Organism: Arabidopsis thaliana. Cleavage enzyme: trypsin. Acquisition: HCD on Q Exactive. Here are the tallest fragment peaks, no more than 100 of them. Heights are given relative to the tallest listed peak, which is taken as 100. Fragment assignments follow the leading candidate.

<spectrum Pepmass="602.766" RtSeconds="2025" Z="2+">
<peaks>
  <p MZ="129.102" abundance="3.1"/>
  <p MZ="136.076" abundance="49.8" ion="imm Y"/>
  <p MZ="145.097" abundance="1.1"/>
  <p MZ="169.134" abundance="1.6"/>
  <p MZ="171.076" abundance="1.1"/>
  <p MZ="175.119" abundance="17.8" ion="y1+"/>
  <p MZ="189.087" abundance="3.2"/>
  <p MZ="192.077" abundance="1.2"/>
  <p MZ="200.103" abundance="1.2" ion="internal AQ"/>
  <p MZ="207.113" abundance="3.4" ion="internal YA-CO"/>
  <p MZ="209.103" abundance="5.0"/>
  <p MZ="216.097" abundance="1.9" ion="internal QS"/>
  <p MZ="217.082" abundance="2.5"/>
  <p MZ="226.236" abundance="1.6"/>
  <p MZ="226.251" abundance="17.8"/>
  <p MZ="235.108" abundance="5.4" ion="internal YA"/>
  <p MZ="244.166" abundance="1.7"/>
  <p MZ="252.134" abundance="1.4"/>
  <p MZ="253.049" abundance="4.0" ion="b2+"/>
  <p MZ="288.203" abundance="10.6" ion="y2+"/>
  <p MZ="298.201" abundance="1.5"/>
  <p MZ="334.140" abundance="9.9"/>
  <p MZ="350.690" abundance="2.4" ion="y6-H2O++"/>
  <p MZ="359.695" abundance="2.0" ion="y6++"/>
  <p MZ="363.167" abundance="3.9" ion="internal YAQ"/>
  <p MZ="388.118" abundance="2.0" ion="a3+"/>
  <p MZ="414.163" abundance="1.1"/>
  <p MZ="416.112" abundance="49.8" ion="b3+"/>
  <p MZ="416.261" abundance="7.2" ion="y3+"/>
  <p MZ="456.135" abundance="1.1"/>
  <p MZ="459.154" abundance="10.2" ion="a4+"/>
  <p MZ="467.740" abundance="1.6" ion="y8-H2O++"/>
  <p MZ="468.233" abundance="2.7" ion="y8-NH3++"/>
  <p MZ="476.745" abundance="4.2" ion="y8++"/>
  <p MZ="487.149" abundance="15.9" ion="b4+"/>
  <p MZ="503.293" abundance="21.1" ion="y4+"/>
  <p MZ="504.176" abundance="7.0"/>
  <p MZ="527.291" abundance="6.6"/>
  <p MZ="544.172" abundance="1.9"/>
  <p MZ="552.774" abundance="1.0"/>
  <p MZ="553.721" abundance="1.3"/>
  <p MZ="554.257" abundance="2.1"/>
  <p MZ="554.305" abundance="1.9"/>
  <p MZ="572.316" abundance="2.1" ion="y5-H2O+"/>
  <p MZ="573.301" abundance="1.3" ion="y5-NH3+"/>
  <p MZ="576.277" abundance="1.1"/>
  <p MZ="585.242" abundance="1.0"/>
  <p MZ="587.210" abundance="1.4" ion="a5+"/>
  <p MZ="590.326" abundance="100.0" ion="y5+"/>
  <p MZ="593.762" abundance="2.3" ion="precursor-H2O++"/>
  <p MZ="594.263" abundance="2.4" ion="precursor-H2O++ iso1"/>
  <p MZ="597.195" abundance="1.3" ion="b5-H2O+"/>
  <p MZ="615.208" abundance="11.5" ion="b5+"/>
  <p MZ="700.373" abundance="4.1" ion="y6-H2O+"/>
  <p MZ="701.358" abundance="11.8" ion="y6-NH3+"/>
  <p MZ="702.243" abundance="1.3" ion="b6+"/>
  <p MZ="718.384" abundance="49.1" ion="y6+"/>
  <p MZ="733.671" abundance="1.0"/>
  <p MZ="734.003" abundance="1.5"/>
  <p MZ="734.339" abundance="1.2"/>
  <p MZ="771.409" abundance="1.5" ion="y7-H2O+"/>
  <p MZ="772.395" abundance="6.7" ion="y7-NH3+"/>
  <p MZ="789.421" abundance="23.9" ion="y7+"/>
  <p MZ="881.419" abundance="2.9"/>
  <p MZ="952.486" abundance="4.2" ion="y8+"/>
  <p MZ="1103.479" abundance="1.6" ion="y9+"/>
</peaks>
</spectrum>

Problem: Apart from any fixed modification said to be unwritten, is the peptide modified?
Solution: Yes. Modification(s): trioxidation on C2.

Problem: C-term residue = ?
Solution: That is arginine (R).

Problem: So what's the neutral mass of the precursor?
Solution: 1203.517 Da, obtained as 2 × (m/z − 1.00728).

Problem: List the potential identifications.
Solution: TC(triox)YAQSSQIR
Assignment confidence: 90%

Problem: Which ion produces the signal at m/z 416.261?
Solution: The peak at m/z 416.261 belongs to y3+, i.e. the last 3 residues (QIR), charge 1+.

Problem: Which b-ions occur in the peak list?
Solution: b2, b3, b4, b5 and b6.

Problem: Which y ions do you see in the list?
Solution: y1, y2, y3, y4, y5, y6, y7, y8 and y9.

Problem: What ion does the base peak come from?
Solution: It is y5+ at m/z 590.326: the last 5 residues (SSQIR), charge 1+.